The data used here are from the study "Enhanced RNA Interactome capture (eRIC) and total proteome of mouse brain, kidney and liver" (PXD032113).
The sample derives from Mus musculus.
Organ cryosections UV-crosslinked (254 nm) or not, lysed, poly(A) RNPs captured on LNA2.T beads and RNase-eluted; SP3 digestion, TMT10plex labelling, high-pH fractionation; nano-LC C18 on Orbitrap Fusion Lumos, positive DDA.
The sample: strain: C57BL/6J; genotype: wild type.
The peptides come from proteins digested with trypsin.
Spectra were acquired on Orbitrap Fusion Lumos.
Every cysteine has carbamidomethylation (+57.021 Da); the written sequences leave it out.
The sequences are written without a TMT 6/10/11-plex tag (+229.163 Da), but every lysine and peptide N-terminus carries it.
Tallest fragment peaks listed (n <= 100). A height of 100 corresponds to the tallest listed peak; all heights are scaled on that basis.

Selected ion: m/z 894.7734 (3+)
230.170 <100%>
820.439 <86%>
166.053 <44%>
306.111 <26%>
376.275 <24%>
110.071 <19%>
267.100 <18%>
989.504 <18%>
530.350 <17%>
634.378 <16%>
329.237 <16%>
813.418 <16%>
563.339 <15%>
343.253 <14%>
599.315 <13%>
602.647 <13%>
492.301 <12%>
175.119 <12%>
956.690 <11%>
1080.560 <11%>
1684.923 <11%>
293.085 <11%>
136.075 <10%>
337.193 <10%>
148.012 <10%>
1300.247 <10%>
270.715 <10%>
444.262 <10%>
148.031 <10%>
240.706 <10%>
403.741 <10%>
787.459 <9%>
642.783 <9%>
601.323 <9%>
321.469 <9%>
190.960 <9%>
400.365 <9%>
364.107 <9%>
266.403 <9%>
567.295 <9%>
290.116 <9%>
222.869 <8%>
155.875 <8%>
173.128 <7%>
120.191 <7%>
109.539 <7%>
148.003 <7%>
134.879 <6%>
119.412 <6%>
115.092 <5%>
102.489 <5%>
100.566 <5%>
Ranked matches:
- VYAAADPYHHTIGPTATYSIGTM[Oxidation], fairly confident
Modified residues: oxidation on M23; Bond coverage: 9 of 22; Observed mass: 2681.298 Da; Order taken from the database: A5-D6, P7-Y8, H9-G13, P14-G21
Assigned peaks:
110.071 → Imm-H
136.075 → Imm-Y
166.053 → y1+
230.170 → cleaved tag
267.100 → y2+
306.111 → y3-H2O+
329.237 → b1+
492.301 → b2+
563.339 → b3+
634.378 → b4+
813.418 → b13++
820.439 → b6+
989.504 → b17-H2O++
1080.560 → b8+